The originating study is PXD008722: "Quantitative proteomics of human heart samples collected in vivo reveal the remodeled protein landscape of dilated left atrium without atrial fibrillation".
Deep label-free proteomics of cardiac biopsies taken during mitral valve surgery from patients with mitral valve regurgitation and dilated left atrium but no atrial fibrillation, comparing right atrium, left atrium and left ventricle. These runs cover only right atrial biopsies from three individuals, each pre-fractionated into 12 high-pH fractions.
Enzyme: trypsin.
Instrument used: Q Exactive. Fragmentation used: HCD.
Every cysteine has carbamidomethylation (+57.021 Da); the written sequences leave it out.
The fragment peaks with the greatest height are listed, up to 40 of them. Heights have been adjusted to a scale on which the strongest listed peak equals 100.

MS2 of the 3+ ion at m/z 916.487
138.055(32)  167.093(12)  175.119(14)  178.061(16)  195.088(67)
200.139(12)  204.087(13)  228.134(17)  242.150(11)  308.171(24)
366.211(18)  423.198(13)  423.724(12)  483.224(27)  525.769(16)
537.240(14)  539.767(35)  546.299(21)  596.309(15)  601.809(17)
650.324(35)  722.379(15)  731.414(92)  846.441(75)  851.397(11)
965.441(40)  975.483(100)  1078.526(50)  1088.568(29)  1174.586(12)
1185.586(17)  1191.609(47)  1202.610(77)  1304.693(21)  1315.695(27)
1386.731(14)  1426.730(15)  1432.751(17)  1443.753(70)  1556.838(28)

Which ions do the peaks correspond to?
175.12: y1 +R
546.30: y5
731.41: y7 +GK
366.21: y7^2+
846.44: y8 +N[Deamidated]
423.72: y8^2+
975.48: y9 +E
1088.57: y10 +I
1202.61: y11 +N
601.81: y11^2+
1315.70: y12 +I
1386.73: y13 +A
1443.75: y14 +G
722.38: y14^2+
1556.84: y15 +I
195.09: b2 +GH
308.17: b3 +L
423.20: b4 +D
537.24: b5 +N
650.32: b6 +I
851.40: b8 +SN
965.44: b9 +N
483.22: b9^2+
1078.53: b10 +L
539.77: b10^2+
1191.61: b11 +L
596.31: b11^2+
1304.69: b12 +I
1432.75: b14 +GA
1185.59: y11-17
1426.73: y14-17
1174.59: b11-17
167.09: a2
200.14: internal-KA
228.13: internal-NI
242.15: internal-IGA

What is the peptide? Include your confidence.
GHLDNISNNLLIGAINIEN[Deamidated]GKANSVR
Probability: 99%
Not ruled out: none found

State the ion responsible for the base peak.
The signal at m/z 975.483 corresponds to y9, namely the last 9 residues (ENGKANSVR), charge 1+.

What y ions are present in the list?
y1, y5, y7, y8, y9, y10, y11, y12, y13, y14 and y15.

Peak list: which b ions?
b2, b3, b4, b5, b6, b8, b9, b10, b11, b12 and b14.

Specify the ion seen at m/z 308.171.
m/z 308.171, ion b3, the first 3 residues (GHL), charge 1+.